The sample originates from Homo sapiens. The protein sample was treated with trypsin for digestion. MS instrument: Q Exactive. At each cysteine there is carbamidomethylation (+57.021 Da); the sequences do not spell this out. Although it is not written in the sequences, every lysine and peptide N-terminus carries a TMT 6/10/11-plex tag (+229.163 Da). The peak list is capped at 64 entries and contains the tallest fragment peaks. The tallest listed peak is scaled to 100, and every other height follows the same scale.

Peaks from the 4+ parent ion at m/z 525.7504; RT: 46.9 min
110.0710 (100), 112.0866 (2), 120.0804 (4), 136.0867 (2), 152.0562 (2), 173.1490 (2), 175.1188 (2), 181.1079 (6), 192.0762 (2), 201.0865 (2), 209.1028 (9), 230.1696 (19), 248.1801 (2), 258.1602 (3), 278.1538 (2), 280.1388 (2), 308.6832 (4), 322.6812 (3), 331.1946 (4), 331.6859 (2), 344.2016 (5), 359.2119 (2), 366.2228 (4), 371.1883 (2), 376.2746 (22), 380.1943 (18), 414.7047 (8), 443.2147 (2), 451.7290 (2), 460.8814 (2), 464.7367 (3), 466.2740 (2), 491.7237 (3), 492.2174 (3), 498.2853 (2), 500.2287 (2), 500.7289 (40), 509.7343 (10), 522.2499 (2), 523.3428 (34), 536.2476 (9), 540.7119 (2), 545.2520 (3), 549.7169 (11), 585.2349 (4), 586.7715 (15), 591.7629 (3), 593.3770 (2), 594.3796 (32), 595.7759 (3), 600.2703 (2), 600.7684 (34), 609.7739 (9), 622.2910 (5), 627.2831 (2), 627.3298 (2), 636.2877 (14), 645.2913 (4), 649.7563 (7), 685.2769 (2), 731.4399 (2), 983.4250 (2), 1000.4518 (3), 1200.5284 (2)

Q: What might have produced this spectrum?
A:
* EREDS(+79.97)GDAEAHAFK (confident, 99%)

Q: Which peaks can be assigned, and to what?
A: 110.0710 immonium H | 500.7289 b7-H3PO4++ | 600.7684 b9-H3PO4++ | 523.3428 y2 | 594.3796 y3 | 376.2746 y1 | 230.1696 tag ion | 380.1943 b4++ | 636.2877 b10-H3PO4++ | 549.7169 b7++ | 209.1028 int(AH) | 536.2476 b8-H3PO4++ | 414.7047 b5-H3PO4++ | 649.7563 b9++ | 181.1079 int(AH-CO) | 366.2228 y4++ | 120.0804 immonium F | 585.2349 b8++ | 1000.4518 b7-H3PO4 | 322.6812 b3++ | 258.1602 b2++ | 1200.5284 b9-H3PO4 | 443.2147 b6-H3PO4++ | 685.2769 b10++ | 731.4399 y4 | 359.2119 b1 | 201.0865 int(AE) | 371.1883 b4-H2O++ | 498.2853 b2-NH3 | 280.1388 int(AHA) | 540.7119 b7-H2O++ | 627.3298 b3-NH3 | 112.0866 immonium R-NH3

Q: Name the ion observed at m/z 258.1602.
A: m/z 258.1602 is labelled b2++, which refers to the first 2 residues (ER), charge 2+.

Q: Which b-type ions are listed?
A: b1, b2, b3, b4, b7, b8, b9 and b10.